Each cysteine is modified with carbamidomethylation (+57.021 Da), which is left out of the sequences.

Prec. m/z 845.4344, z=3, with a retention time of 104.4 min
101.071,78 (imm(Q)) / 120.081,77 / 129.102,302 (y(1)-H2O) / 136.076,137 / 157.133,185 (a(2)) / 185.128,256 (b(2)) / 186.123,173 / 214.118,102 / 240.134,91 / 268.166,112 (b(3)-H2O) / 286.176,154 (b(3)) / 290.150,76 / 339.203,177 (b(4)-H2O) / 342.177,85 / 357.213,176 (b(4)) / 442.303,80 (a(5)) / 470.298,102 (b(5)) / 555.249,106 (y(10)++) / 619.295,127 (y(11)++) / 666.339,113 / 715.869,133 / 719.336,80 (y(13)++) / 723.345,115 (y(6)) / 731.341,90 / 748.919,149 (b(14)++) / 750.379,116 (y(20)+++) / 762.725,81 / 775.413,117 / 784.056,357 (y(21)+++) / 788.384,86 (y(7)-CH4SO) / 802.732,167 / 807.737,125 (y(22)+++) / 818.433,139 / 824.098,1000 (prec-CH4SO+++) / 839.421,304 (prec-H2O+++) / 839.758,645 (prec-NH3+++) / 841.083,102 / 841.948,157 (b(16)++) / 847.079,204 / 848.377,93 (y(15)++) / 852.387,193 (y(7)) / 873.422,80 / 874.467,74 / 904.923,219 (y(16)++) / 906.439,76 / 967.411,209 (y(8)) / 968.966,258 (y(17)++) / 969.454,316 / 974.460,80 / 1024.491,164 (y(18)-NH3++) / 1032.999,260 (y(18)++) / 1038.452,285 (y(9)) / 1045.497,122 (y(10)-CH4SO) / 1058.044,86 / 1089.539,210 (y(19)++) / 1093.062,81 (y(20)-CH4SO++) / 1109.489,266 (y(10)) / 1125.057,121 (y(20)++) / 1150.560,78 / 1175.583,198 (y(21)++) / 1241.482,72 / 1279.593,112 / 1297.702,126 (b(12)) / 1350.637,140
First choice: LATALQKLEEAEKAADESERGM[+15.9949]K (secure, 99%)
Modified residues: oxidation on M22
Intensity explained: 72%
Order not fixed by the main ion series: A11-E12, S18-K23

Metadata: The material is from Homo sapiens. Cleaved with trypsin. Fragmented by HCD.